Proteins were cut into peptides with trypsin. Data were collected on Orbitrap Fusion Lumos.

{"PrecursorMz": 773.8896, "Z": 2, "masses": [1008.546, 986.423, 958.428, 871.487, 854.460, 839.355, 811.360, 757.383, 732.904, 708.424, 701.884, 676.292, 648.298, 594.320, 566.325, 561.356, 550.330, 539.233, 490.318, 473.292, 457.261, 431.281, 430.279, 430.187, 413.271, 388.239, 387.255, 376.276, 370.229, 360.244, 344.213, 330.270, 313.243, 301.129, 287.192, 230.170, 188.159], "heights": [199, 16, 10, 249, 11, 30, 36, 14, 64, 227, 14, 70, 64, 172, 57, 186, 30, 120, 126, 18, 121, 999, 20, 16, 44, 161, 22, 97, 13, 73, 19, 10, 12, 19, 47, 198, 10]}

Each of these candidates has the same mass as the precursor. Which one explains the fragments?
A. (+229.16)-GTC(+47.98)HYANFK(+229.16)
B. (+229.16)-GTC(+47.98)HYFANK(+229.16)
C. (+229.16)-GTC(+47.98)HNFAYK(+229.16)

B - (+229.16)-GTC(+47.98)HYFANK(+229.16). The counts of b and y ions that match are 9 for A, 12 for B and 7 for C.

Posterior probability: 90%
Ions assigned: {"871.487": "y5", "708.424": "y4", "1008.546": "y6", "230.170": "tag ion", "561.356": "y3", "388.239": "b2", "490.318": "y2", "539.233": "b3", "376.276": "y1", "360.244": "a2", "676.292": "b4", "648.298": "a4", "287.192": "b1", "811.360": "a5", "839.355": "b5", "301.129": "int. HY", "473.292": "y2-17", "986.423": "b6", "370.229": "b2-18", "854.460": "y5-17", "958.428": "a6"}